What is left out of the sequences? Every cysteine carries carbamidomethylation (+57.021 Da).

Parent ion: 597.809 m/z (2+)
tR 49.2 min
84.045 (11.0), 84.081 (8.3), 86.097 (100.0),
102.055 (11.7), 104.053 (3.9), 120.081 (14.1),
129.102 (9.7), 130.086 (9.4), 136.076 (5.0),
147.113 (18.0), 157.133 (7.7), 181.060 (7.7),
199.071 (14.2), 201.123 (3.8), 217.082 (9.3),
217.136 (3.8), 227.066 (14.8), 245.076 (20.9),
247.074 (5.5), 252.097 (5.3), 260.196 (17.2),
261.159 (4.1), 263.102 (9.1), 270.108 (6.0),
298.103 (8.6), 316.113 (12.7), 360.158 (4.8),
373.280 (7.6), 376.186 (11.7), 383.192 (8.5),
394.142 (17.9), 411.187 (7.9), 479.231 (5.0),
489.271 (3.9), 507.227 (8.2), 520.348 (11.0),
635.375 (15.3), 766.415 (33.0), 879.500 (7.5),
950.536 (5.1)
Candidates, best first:
  EDALMDFLLK [0.99]
Mods: none
Elemental formula: C54H87N11O17S
Monoisotopic mass: 1193.6002 Da
Peak labels:
147.11 y1
260.20 y2
373.28 y3
520.35 y4
635.38 y5
766.42 y6
879.50 y7
950.54 y8
245.08 b2
316.11 b3
129.10 y1-H2O
130.09 y1-NH3
227.07 b2-H2O
298.10 b3-H2O
411.19 b4-H2O
102.06 a1
217.08 a2
247.07 int. MD
261.16 int. FL
263.10 int. DF
360.16 int. LMD
376.19 int. DFL
394.14 int. MDF
489.27 int. DFLL
507.23 int. LMDF
84.05 imm(E-H2O)
84.08 imm(K-NH3)
86.10 imm(L/I)
104.05 imm(M)
120.08 imm(F)

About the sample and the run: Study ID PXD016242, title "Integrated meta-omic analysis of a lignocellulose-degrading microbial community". Sample details: organism: SEM1b microbial consortium (Ruminiclostridium thermocellum, Coprothermobacter proteolyticus, Methanothermobacter thermautotrophicus and others); material: cells from culture; medium: spruce cellulose medium; time: 18 h. The proteins underwent trypsin digestion. Precursors were fragmented using HCD; instrument: Q Exactive.